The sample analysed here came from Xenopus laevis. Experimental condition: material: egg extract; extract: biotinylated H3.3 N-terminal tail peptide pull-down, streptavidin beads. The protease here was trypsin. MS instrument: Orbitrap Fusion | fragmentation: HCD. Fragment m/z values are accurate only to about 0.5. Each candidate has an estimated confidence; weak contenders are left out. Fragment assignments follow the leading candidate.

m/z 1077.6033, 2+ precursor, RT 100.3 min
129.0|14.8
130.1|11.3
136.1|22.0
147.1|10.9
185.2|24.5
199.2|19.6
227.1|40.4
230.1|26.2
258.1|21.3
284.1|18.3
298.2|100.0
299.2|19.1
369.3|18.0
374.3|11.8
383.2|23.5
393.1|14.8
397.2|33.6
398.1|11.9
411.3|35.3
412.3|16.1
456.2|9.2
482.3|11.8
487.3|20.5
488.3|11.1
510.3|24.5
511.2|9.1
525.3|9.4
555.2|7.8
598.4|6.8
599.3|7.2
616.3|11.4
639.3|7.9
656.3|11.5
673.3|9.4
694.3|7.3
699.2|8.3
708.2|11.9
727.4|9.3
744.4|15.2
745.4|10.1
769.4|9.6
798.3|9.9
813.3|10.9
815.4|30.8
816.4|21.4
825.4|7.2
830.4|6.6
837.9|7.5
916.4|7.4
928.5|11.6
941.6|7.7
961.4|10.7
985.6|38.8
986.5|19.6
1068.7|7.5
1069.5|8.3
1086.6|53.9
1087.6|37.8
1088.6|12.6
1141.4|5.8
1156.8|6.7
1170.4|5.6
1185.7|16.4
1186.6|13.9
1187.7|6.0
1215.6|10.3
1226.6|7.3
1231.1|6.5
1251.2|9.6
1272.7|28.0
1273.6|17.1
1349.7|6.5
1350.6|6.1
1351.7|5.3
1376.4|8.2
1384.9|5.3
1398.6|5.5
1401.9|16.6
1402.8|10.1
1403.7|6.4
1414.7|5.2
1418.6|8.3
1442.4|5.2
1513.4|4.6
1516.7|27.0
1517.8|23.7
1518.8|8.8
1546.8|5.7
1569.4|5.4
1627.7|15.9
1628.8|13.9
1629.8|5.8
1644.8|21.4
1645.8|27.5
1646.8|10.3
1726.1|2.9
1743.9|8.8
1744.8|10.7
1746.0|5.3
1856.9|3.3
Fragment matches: 147.1 = y1 +K, 374.3 = y3 +VQ, 487.3 = y4 +L, 616.3 = y5 +E, 744.4 = y6 +Q, 815.4 = y7 +A, 928.5 = y8 +L, 985.6 = y9 +G, 1086.6 = y10 +T, 1185.7 = y11 +V, 1272.7 = y12 +S, 1401.9 = y13 +E, 1516.7 = y14 +D, 1644.8 = y15 +Q, 1743.9 = y16 +V, 1856.9 = y17 +L, 227.1 = b2 +LL, 298.2 = b3 +A, 411.3 = b4 +L, 510.3 = b5 +V, 1226.6 = b12, 129.0 = y1-H2O, 258.1 = y2-NH3, 598.4 = y5-H2O, 599.3 = y5-NH3, 727.4 = y6-NH3, 1627.7 = y15-NH3, 199.2 = a2, 383.2 = a4, 482.3 = a5, 941.6 = a9, 511.2 = b5 iso1, 986.5 = y9 iso1, 1087.6 = y10 iso1, 1186.6 = y11 iso1, 1273.6 = y12 iso1, 1402.8 = y13 iso1, 1517.8 = y14 iso1, 1628.8 = y15-NH3 iso1, 1744.8 = y16 iso1
Proposed peptide: LLALVQDESVTGLAQELVQK
ID confidence: confident
Modifications: none | Elemental formula: C95H164N24O32 | Mass error: -1.1 ppm | Explained intensity: 57% | Bond coverage: 17 of 19 | From protein: C3H1-type domain-containing protein (zc3h7b.L, A0A974D733) | Protein's organism: Xenopus laevis | Observed mass: 2153.192 Da